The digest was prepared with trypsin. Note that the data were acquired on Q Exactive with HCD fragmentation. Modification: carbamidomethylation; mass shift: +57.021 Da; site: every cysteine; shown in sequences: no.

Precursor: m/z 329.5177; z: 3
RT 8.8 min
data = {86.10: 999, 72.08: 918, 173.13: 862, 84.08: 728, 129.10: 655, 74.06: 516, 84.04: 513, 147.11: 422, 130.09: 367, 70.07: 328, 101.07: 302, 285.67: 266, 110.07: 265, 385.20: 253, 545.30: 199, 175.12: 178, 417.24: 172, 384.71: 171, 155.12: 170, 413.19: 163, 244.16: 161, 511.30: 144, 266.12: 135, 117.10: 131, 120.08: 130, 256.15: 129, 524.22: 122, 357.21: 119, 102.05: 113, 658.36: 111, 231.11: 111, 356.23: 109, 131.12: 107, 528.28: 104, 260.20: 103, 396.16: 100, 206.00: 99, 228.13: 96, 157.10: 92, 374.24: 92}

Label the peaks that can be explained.
y1 = 147.11 | y1 2+ = 74.06 | y3 = 374.24 | y4 = 511.30 | y4 2+ = 256.15 | y5 = 658.36 | y1-H2O = 129.10 | y1-NH3 = 130.09 | y3-H2O = 356.23 | y3-NH3 = 357.21 | y6-NH3 2+ = 385.20 | a2 = 173.13 | internal VQ = 228.13 | internal HQ = 266.12 | internal QFH = 413.19 | V immonium = 72.08 | Q-NH3 immonium = 84.04 | K-NH3 immonium = 84.08 | Q immonium = 101.07 | H immonium = 110.07 | F immonium = 120.08

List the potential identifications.
TVQFHQVK (confident)

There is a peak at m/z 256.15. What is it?
The m/z 256.15 peak is y4 2+, meaning the last 4 residues (HQVK), charge 2+.